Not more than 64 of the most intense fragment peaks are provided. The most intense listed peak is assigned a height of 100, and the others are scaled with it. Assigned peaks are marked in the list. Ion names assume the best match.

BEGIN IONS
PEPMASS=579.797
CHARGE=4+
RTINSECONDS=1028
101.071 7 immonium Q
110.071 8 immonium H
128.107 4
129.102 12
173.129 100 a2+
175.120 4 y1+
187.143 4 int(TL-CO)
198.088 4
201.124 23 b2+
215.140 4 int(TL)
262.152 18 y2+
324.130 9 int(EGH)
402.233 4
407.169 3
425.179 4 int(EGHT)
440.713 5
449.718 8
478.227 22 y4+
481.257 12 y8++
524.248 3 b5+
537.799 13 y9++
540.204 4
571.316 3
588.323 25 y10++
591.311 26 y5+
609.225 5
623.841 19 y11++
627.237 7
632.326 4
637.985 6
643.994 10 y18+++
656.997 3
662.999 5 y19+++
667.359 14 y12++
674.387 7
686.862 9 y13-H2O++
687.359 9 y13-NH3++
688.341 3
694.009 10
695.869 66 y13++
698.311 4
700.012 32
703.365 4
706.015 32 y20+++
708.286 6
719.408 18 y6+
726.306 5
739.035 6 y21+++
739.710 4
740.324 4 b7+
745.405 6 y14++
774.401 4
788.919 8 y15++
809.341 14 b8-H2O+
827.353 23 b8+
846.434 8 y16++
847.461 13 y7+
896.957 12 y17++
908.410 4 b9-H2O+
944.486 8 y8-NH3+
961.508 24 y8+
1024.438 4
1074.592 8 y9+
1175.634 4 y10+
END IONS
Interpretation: TVEGHTDSVGSATLNQKLSESR, 0.90
PTMs: none
Molecular formula: C94H158N30O38
Cleavages seen: 20 of 21
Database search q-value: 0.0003
Observed mass: 2315.159 Da

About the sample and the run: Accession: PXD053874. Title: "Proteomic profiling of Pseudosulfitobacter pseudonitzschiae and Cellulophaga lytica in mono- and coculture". Species listed for the study: Cellulophaga lytica and Pseudosulfitobacter pseudonitzschiae. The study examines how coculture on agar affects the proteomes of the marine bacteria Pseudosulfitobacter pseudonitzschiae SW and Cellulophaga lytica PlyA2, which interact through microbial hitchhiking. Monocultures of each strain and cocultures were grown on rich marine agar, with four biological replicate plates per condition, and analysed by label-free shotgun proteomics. The sample: material: cells from agar colonies; medium: RMAR agar (1.2% agar). The peptides result from digestion with trypsin. MS/MS on Orbitrap Exploris 480, fragmentation by HCD.